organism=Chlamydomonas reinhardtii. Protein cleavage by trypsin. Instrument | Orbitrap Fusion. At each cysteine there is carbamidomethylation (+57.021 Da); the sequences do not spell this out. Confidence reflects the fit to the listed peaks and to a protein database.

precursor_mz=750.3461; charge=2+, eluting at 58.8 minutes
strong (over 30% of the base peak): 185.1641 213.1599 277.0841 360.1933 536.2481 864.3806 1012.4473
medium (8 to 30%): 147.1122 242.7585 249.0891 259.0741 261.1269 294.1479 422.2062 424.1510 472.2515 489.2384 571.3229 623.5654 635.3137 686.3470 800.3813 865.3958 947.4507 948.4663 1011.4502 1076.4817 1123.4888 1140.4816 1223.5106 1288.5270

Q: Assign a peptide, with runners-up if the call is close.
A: VIM(+15.99)EFNDVNGAM(+15.99)K
Confidence: 0.99

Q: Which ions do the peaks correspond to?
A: y1 = 147.11, a2 = 185.16, b2 = 213.16, M(+15.99)E-CO internal = 249.09, M(+15.99)E-H2O internal = 259.07, IM(+15.99) internal = 261.13, M(+15.99)E internal = 277.08, y2 = 294.15, b3 = 360.19, y4 = 422.21, M(+15.99)EF internal = 424.15, y5-CH4SO = 472.25, b4 = 489.24, y5 = 536.25, y6 = 635.31, y7-CH4SO = 686.35, y8-CH4SO = 800.38, y8 = 864.38, y9-CH4SO = 947.45, y9 = 1011.45, y10 = 1140.48

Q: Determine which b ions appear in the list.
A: b2, b3 and b4.

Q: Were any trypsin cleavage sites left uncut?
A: None were missed.

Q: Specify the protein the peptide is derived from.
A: Splicing factor U2af large subunit (CHLRE_09g391949v5, A0A2K3DE86), residues 492 to 504.